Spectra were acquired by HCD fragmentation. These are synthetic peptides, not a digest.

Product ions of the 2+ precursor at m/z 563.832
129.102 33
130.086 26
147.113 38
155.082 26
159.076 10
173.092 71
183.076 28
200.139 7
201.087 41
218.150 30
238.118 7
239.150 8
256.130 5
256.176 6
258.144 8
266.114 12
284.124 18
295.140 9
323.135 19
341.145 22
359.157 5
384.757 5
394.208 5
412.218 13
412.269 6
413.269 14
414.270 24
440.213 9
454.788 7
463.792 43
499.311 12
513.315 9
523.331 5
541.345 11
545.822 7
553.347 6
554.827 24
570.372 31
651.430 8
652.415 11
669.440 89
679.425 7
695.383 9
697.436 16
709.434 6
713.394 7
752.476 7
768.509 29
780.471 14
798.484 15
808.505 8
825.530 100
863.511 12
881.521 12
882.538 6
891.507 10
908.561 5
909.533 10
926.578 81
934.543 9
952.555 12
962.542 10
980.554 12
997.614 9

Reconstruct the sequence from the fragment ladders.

The uncharged mass of the precursor at m/z 563.832 (2+) is 1125.649 Da.

y fragments, read from the C-terminus, starting with one water and one proton (19.018):
y1 147.113: +128.095 = K
y2 218.150: +71.037 = A
y4 414.270: +196.120 = a gap that may be P + V (this step gives no order)
y5 570.372: +156.102 = R
y6 669.440: +99.068 = V
y7 768.509: +99.069 = V
y8 825.530: +57.021 = G
y9 926.578: +101.048 = T
y10 997.614: +71.036 = A
MH+ minus the last y ion: 129.04 = E

We read the b series from the N-terminus, starting from a proton (1.007):
b2 201.087: +200.080 = a gap that may be A + E (this step gives no order)
b4 359.157: +158.070 = a gap that may be A + S, or G + T (this step gives no order)
b? 713.394: +354.237 = a gap, not read here
b? 980.554: +267.160 = a gap, not read here
Step from the last b ion to MH+ less water: 128.09 = K

So far the sequence reads EATGVVR[196.120]AK, with masses in place of the unread parts.

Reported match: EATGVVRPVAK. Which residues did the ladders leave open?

PV weighs 196.121, for the gap of 196.120.
Peptide mass: 1125.651 Da (calculated).

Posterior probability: 0.99
Fragment matches:
y1	147.11
y2	218.15
y4	414.27
y5	570.37
y6	669.44
y7	768.51
y7^2+	384.76
y8	825.53
y8^2+	413.27
y9	926.58
y9^2+	463.79
y10	997.61
y10^2+	499.31
b2	201.09
b4	359.16
b7	713.39
b10	980.55
y1-18	129.10
y1-17	130.09
y2-18	200.14
y5-17	553.35
y6-17	652.42
y8-17	808.51
y9-18	908.56
y9-18^2+	454.79
b2-18	183.08
b3-18	284.12
b4-18	341.15
b5-18	440.21
b7-18	695.38
b9-18	891.51
b10-18	962.54
a2	173.09
a10	952.56
parent-18^2+	554.83
int(TG)	159.08
int(VR)	256.18
int(TGV)	258.14
int(GVVR)	412.27